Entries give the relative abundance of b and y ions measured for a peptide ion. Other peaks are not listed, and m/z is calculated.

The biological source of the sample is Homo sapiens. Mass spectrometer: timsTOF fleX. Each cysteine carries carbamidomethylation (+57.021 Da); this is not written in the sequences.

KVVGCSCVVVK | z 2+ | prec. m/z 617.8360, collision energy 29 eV
<pre>
'327.2391' '56' "b3"
'631.3232' '42' "b6"
'791.3539' '31' "b7"
'851.4114' '31' "y7"
'890.4222' '43' "b8"
'908.4329' '100' "y8"
'989.4907' '44' "b9"
'1007.5012' '42' "y9"
'1088.5591' '11' "b10"
'1106.5697' '39' "y10"
</pre>

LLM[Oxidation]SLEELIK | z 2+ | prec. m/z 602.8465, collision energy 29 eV
<pre>
'227.1754' '8' "b2"
'461.2428' '46' "b4"
'574.3269' '29' "b5"
'631.3661' '21' "y5"
'744.4502' '35' "y6"
'831.4822' '44' "y7"
'832.4121' '70' "b7"
'945.4962' '25' "b8"
'978.5176' '100' "y8"
'1058.5802' '20' "b9"
'1091.6017' '44' "y9"
</pre>

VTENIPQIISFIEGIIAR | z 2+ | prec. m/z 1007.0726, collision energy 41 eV
<pre>
'444.2089' '48' "b4"
'557.2930' '100' "b5"
'654.3457' '95' "b6"
'771.4723' '11' "y7"
'895.4883' '71' "b8"
'1005.5728' '30' "y9"
'1008.5724' '61' "b9"
'1456.8522' '58' "y13"
</pre>

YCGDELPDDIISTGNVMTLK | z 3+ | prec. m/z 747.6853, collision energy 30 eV
<pre>
'324.1013' '87' "b2"
'492.2850' '73' "y4"
'496.1497' '73' "b4"
'591.3535' '55' "y5"
'705.3964' '43' "y6"
'738.2763' '10' "b6"
'752.3898' '83' "y14^2"
'762.4178' '41' "y7"
'863.4655' '77' "y8"
'950.4976' '74' "y9"
'959.4774' '72' "y18^2"
'1063.5817' '58' "y10"
'1065.3829' '100' "b9"
'1178.4670' '10' "b10"
'1291.5511' '43' "b11"
</pre>

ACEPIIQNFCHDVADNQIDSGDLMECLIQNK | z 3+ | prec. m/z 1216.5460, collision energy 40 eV
<pre>
'261.1557' '93' "y2"
'361.1176' '61' "b3"
'389.2143' '53' "y3"
'775.4131' '38' "y6"
'828.3689' '100' "b14^2"
'904.4557' '37' "y7"
'1006.9331' '56' "b17^2"
'1063.4751' '70' "b18^2"
'1164.5046' '37' "b20^2"
'1573.6698' '80' "b27^2"
</pre>

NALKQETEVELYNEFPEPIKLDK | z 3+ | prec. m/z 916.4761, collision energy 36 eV
<pre>
'375.2238' '50' "y3"
'470.2791' '65' "y8^2"
'543.8134' '45' "y9^2"
'571.7880' '65' "b10^2"
'628.3301' '34' "b11^2"
'665.3561' '42' "y11^2"
'709.8618' '33' "b12^2"
'713.4556' '39' "y6"
'746.8878' '41' "y12^2"
'766.8832' '34' "b13^2"
'803.4298' '30' "y13^2"
'831.4045' '37' "b14^2"
'842.4982' '39' "y7"
'904.9387' '28' "b15^2"
'914.4578' '25' "b8"
'917.4853' '100' "y15^2"
'939.5510' '46' "y8"
'1013.5262' '26' "b9"
'1032.5304' '30' "y17^2"
'1086.6194' '26' "y9"
'1097.0518' '15' "y18^2"
'1142.5688' '17' "b10"
'1187.1023' '34' "b20^2"
'1215.6620' '6' "y10"
'1225.1285' '44' "y20^2"
'1255.6528' '5' "b11"
</pre>

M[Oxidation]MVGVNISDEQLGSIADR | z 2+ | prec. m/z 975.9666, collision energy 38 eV
<pre>
'290.1459' '59' "y2"
'378.1516' '59' "b3"
'618.3206' '100' "y6"
'761.3685' '12' "b7"
'988.5058' '53' "y9"
'1103.5327' '69' "y10"
'1190.5648' '11' "y11"
'1417.6918' '35' "y13"
</pre>

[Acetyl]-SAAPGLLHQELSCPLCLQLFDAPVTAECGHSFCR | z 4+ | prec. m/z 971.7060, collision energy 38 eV
<pre>
'272.1241' '89' "b3"
'482.2180' '64' "y3"
'612.7479' '81' "y10^2"
'706.3090' '51' "y5"
'710.8085' '14' "y12^2"
'763.3304' '82' "y6"
'803.8405' '70' "y14^2"
'877.3747' '100' "y15^2"
'888.9240' '96' "b16^2"
'917.4839' '28' "b9"
'933.9167' '91' "y16^2"
'997.9460' '95' "y17^2"
'1046.5265' '41' "b10"
'1054.4880' '74' "y18^2"
'1066.0374' '77' "b19^2"
'1123.4408' '39' "y9"
'1134.5034' '77' "y19^2"
'1239.5718' '59' "y21^2"
'1406.6732' '66' "b13"
</pre>

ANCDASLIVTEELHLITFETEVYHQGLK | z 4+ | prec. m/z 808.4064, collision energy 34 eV
<pre>
'346.1180' '13' "b3"
'445.2769' '62' "y4"
'461.1449' '61' "b4"
'532.1820' '34' "b5"
'582.3358' '88' "y5"
'619.2141' '53' "b6"
'732.2981' '31' "b7"
'745.3992' '100' "y6"
'782.9039' '33' "y13^2"
'844.4676' '45' "y7"
'845.3822' '22' "b8"
'1074.5579' '13' "y9"
'1093.5601' '51' "y18^2"
'1144.0839' '69' "y19^2"
'1193.6180' '87' "y20^2"
'1250.1602' '51' "y21^2"
'1306.7021' '28' "y22^2"
'1350.6688' '25' "y11"
'1451.7166' '11' "y12"
</pre>

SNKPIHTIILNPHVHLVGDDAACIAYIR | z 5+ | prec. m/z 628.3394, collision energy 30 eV
<pre>
'339.1901' '98' "b6^2"
'451.2664' '42' "y3"
'469.2498' '51' "y8^2"
'502.7980' '69' "b9^2"
'522.3035' '87' "y4"
'559.3400' '54' "b10^2"
'616.3615' '56' "b11^2"
'635.3875' '100' "y5"
'677.3729' '47' "b6"
'778.4206' '9' "b7"
'795.4182' '57' "y6"
'851.4810' '76' "b15^2"
'866.4553' '60' "y7"
'908.0230' '69' "b16^2"
'1004.5887' '55' "b9"
'1043.5814' '50' "b19^2"
'1101.0950' '66' "b20^2"
'1136.6135' '46' "b21^2"
'1172.1321' '35' "b22^2"
'1224.5677' '32' "y11"
'1231.7157' '36' "b11"
'1252.1473' '9' "b23^2"
'1323.6361' '9' "y12"
</pre>

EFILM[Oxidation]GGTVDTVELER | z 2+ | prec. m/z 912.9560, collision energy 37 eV
<pre>
'390.2024' '37' "b3"
'417.2456' '62' "y3"
'503.2864' '70' "b4"
'546.2882' '29' "y4"
'645.3566' '10' "y5"
'650.3218' '65' "b5"
'707.3433' '100' "b6"
'746.4043' '63' "y6"
'861.4312' '34' "y7"
'865.4124' '57' "b8"
'960.4996' '35' "y8"
'964.4808' '65' "b9"
'1061.5474' '10' "y9"
'1118.5688' '59' "y10"
'1175.5902' '24' "y11"
'1322.6256' '37' "y12"
'1408.6665' '26' "b13"
</pre>

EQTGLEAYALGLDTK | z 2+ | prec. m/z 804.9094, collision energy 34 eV
<pre>
'363.1874' '32' "y3"
'476.2715' '42' "y4"
'529.2617' '21' "b5"
'533.2930' '55' "y5"
'646.3770' '10' "y6"
'658.3043' '60' "b6"
'717.4141' '50' "y7"
'729.3414' '60' "b7"
'880.4775' '36' "y8"
'892.4047' '36' "b8"
'951.5146' '66' "y9"
'963.4418' '8' "b9"
'1076.5259' '21' "b10"
'1080.5571' '100' "y10"
'1193.6412' '26' "y11"
'1246.6313' '36' "b12"
'1250.6627' '23' "y12"
'1351.7103' '44' "y13"
</pre>

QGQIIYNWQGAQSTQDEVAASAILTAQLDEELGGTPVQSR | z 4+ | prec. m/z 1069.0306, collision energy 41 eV
<pre>
'262.1510' '26' "y2"
'314.1459' '49' "b3"
'344.1928' '57' "y6^2"
'390.2096' '37' "y3"
'427.2299' '55' "b4"
'489.2780' '45' "y4"
'540.3140' '78' "b5"
'586.3307' '34' "y5"
'687.3784' '40' "y6"
'700.8544' '41' "y13^2"
'703.3774' '34' "b6"
'744.3999' '100' "y7"
'800.4023' '6' "y15^2"
'801.4213' '70' "y8"
'817.4203' '63' "b7"
'850.9261' '32' "y16^2"
'907.4681' '44' "y17^2"
'914.5054' '41' "y9"
'1003.4996' '39' "b8"
'1043.0448' '15' "y20^2"
'1043.5480' '48' "y10"
'1078.5634' '15' "y21^2"
'1114.0819' '18' "y22^2"
'1131.5582' '34' "b9"
'1163.6161' '15' "y23^2"
'1172.5906' '31' "y11"
'1259.6167' '45' "b11"
'1285.6509' '27' "y25^2"
'1287.6176' '29' "y12"
'1349.6802' '26' "y26^2"
'1387.6753' '16' "b12"
'1400.7017' '20' "y13"
'1443.7200' '33' "y28^2"
'1507.7493' '30' "y29^2"
'1575.7550' '27' "b14"
</pre>